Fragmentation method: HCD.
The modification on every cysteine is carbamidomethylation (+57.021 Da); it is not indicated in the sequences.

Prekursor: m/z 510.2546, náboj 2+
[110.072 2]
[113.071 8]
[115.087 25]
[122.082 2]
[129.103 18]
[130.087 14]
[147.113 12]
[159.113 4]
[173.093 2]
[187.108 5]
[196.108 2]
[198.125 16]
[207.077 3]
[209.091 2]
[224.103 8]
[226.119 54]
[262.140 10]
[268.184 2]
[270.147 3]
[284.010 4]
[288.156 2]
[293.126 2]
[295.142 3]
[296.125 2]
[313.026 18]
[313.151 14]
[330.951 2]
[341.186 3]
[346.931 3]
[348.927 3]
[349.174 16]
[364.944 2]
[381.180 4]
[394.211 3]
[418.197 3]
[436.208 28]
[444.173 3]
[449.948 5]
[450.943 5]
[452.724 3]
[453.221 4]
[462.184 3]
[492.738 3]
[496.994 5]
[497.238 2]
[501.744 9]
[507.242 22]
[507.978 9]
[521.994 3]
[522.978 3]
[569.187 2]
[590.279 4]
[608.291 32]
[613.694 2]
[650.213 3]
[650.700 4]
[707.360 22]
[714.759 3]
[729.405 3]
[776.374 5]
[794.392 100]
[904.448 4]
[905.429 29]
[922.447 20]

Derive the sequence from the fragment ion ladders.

Precursor record: m/z 510.2546 | charge 2+ | neutral mass 1018.495 Da.

y ladder, starting at 19.018 for water plus a proton, read from the C-terminus:
y1 147.113: +128.095 = K
y2 262.140: +115.027 = D
y3 349.174: +87.034 = S
y4 436.208: +87.034 = S
y5 507.242: +71.034 = A
y6 608.291: +101.049 = T
y7 707.360: +99.069 = V
y8 794.392: +87.032 = S
y9 922.447: +128.055 = Q
The whole peptide (MH+) lies 97.05 above the last y ion, matching P

b series from the N-terminal end, starting value H+ (1.007):
b2 226.119: +225.112 = a mass that would fit P + Q
b3 313.151: +87.032 = S

The peptide comes out as PQSVTASSDK, calculated mass 1018.493 Da.

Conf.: 99%
Annotation: {"129.103": "y1-18", "130.087": "y1-17", "147.113": "y1", "159.113": "int. SV-28", "173.093": "int. TA", "187.108": "int. SV", "198.125": "a2", "209.091": "b2-17", "226.119": "b2", "262.140": "y2", "270.147": "int. SVT-18", "288.156": "int. SVT", "295.142": "b3-18", "296.125": "b3-17", "313.151": "b3", "349.174": "y3", "394.211": "b4-18", "418.197": "y4-18", "436.208": "y4", "452.724": "y9-18^2+", "453.221": "y9-17^2+", "501.744": "precursor-17^2+", "507.242": "y5", "590.279": "y6-18", "608.291": "y6", "707.360": "y7", "776.374": "y8-18", "794.392": "y8", "904.448": "y9-18", "905.429": "y9-17", "922.447": "y9"}